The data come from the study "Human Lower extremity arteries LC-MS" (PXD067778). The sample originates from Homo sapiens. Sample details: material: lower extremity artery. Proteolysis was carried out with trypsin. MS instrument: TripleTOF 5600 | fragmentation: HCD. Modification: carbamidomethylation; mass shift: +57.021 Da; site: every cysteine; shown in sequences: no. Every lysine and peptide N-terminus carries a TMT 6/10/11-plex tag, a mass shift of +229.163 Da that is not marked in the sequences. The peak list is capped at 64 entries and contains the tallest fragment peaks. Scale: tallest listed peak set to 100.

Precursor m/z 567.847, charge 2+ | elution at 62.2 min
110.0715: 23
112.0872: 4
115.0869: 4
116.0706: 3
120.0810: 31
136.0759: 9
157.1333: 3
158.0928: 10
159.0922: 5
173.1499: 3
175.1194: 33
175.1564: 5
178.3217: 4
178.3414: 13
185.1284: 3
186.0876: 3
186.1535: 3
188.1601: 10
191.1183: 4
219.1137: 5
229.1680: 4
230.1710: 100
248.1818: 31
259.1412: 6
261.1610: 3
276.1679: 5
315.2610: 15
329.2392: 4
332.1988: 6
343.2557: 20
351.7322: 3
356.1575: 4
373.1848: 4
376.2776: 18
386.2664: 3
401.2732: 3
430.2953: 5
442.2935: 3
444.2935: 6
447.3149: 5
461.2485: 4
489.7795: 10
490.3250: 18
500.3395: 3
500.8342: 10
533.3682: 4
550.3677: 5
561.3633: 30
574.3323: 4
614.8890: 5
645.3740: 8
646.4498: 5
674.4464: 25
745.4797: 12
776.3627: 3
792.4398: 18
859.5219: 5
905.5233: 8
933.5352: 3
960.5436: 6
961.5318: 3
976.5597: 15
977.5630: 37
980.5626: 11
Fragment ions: 175.1194 [y1 +R], 276.1679 [y2 +T], 461.2485 [y4 +AN], 574.3323 [y5 +L], 645.3740 [y6 +A], 792.4398 [y7 +F], 343.2557 [b1 +L], 490.3250 [b2 +F], 561.3633 [b3 +A], 674.4464 [b4 +L], 745.4797 [b5 +A], 859.5219 [b6 +N], 158.0928 [y1-NH3], 259.1412 [y2-NH3], 373.1848 [y3-NH3], 315.2610 [a1], 533.3682 [a3], 646.4498 [a4], 332.1988 [int. FAL], 112.0872 [Imm-R-NH3], 120.0810 [Imm-F], 230.1710 [cleaved tag]
Best hit: LFALANTR 99%
Modified residues: only the fixed ones
Intensity explained: 54%
Source protein: Leiomodin-1 (LMOD1, P29536)
Observed mass: 1133.679 Da
Residues the ladder does not order: none